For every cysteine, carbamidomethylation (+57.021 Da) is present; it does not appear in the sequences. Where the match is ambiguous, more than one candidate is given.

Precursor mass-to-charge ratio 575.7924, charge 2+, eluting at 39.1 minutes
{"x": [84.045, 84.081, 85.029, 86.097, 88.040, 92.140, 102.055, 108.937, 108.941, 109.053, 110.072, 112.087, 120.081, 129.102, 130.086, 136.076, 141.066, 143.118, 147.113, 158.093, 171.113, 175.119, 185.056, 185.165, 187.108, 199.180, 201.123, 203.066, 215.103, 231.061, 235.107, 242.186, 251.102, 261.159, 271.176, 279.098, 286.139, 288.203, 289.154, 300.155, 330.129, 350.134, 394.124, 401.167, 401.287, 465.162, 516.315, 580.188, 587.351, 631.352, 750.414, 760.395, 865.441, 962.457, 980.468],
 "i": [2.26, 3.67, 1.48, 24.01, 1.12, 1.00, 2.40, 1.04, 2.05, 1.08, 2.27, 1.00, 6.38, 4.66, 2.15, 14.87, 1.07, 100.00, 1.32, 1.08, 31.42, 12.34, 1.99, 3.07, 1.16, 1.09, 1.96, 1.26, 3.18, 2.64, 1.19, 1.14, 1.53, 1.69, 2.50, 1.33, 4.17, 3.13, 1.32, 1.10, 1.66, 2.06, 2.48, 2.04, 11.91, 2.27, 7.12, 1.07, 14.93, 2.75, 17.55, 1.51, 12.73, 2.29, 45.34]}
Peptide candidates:
- AVDDYADLLR	near certain
Modifications: none; Calculated monoisotopic mass: 1149.5666 Da; Precursor error: +3.2 ppm; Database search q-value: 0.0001; Observed mass: 1149.570 Da; Order taken from the database: A1-V2
Peak identities:
86.097  imm. L/I
88.040  imm. D
112.087  imm. R-NH3
136.076  imm. Y
143.118  a2+
158.093  y1-NH3+
171.113  b2+
175.119  y1+
187.108  int VD-CO
203.066  int DD-CO
215.103  int VD
231.061  int DD
235.107  int YA
251.102  int DY-CO
271.176  y2-NH3+
279.098  int DY
286.139  b3+
288.203  y2+
300.155  int ADL
330.129  int VDD
350.134  int DYA
394.124  int DDY
401.167  b4+
401.287  y3+
465.162  int DDYA
516.315  y4+
587.351  y5+
750.414  y6+
865.441  y7+
962.457  y8-H2O+
980.468  y8+

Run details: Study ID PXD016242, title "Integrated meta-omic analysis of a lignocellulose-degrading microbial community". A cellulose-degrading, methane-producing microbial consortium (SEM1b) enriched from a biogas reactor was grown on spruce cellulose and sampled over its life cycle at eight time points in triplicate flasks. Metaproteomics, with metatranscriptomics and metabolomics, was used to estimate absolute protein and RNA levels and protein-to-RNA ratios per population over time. Sample conditions: organism: SEM1b microbial consortium (Ruminiclostridium thermocellum, Coprothermobacter proteolyticus, Methanothermobacter thermautotrophicus and others); material: cells from culture; medium: spruce cellulose medium; time: 23 h. Protease used: trypsin. The instrument in this experiment was Q Exactive; ions were fragmented by HCD.